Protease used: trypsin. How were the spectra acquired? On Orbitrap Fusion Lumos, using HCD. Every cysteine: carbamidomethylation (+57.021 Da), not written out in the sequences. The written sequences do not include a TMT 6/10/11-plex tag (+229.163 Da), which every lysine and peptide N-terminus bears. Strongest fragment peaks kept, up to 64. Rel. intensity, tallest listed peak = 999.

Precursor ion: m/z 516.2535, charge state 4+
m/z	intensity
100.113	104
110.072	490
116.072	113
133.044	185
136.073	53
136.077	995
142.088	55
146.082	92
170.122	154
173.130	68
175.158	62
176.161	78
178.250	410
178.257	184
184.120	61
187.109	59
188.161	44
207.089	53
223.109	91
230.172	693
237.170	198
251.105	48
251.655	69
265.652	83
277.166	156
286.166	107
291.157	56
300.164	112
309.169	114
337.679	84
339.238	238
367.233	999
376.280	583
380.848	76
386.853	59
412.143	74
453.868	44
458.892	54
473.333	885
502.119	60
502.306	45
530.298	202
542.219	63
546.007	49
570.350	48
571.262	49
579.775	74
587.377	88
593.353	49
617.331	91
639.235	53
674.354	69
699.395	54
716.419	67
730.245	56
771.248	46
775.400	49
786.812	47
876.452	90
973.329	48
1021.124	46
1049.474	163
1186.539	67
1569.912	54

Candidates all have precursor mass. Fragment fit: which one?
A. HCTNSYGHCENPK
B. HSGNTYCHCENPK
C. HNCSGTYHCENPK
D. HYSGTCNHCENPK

HYSGTCNHCENPK (D). b and y ions matched to peaks: 10 for A, 10 for B, 10 for C and 17 for D.

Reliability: very high, 99%
Peak identities:
* 367.23 = b1
* 136.08 = Y immonium
* 473.33 = y2
* 230.17 = intact tag
* 376.28 = y1
* 110.07 = H immonium
* 339.24 = a1
* 530.30 = b2
* 237.17 = y2^2+
* 133.04 = C(cam) immonium
* 1049.47 = b7
* 309.17 = b3^2+
* 300.16 = b3-18^2+
* 617.33 = b3
* 223.11 = internal YS-28
* 876.45 = y5
* 587.38 = y3
* 337.68 = b4^2+
* 265.65 = b2^2+
* 412.14 = internal CNH
* 674.35 = b4
* 716.42 = y4
* 1186.54 = b8
* 184.12 = b1^2+
* 699.40 = y4-17
* 775.40 = b5
* 251.11 = internal YS
* 570.35 = y3-17
* 786.81 = b11-17^2+
* 502.31 = a2